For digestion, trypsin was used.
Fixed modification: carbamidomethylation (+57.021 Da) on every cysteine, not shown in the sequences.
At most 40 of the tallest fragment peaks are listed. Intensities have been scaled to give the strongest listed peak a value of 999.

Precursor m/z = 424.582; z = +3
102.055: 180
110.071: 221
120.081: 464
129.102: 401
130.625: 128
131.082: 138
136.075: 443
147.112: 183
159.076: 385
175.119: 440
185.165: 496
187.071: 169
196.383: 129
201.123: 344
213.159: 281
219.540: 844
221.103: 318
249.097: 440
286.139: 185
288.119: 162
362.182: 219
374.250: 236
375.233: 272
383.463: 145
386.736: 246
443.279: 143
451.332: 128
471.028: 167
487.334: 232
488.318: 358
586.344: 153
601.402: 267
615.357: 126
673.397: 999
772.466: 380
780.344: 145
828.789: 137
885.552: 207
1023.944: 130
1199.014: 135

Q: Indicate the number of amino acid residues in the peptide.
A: 12 amino acid residues.

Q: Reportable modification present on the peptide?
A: None.

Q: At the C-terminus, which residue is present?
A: Arginine (R)

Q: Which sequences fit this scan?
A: {"TGEVLVGEIAKR": "99%"}

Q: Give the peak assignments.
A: 673.397 is y6, 175.119 is y1, 159.076 is b2, 772.466 is y7, 386.736 is y7^2, 374.250 is y3, 487.334 is y4, 885.552 is y8, 286.139 is internal-GEV, 102.055 is imm E, 288.119 is b3, 443.279 is y8^2, 131.082 is a2

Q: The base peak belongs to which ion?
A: The identity of the m/z 673.397 peak is y6: the last 6 residues (GEIAKR), charge 1+.

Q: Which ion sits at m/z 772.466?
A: The identity of the m/z 772.466 peak is y7: the last 7 residues (VGEIAKR), charge 1+.

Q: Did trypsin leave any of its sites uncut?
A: Missed cleavages: 1; C-terminal to K11.

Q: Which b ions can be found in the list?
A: b2 and b3.